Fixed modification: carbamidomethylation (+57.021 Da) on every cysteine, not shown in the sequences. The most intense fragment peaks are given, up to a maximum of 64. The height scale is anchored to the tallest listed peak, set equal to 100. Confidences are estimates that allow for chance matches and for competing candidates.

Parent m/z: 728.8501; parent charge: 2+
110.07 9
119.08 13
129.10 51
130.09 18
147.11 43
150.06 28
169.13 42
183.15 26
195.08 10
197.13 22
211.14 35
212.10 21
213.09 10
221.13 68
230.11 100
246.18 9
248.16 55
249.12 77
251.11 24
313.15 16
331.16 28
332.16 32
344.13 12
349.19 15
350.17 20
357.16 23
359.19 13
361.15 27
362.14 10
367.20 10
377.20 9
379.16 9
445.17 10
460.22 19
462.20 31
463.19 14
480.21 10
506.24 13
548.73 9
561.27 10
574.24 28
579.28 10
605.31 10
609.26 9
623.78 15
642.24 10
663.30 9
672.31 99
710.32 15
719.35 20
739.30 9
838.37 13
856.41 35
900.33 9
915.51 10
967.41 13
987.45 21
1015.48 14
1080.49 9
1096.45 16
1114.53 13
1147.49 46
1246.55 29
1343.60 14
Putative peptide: IPVCMHNVEETK
Posterior probability: 0.99
Mods: only the fixed ones; Elemental formula: C61H101N17O20S2; Error: +0.4 ppm; Bonds covered: 11 of 11; Measured neutral mass: 1455.686 Da; Stretches of unproven order: none
Matched peaks: 110.07 [imm(H)] | 129.10 [y1-H2O] | 130.09 [y1-NH3] | 147.11 [y1] | 183.15 [a2] | 211.14 [b2] | 248.16 [y2] | 357.16 [int(PVC)] | 359.19 [y3-H2O] | 377.20 [y3] | 506.24 [y4] | 574.24 [y9(2+)] | 605.31 [y5] | 623.78 [y10(2+)] | 663.30 [y11-H2O(2+)] | 672.31 [y11(2+)] | 719.35 [y6] | 739.30 [int(PVCMHN)] | 856.41 [y7] | 987.45 [y8] | 1080.49 [b9] | 1147.49 [y9] | 1246.55 [y10] | 1343.60 [y11]

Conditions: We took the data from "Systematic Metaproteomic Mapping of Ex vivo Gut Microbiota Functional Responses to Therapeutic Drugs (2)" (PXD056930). Sample conditions: organism: human gut metagenome; material: feces (ex vivo cultured gut microbiota). Peptides were generated by digestion with trypsin. Precursors were fragmented using HCD; instrument: Orbitrap Exploris 480.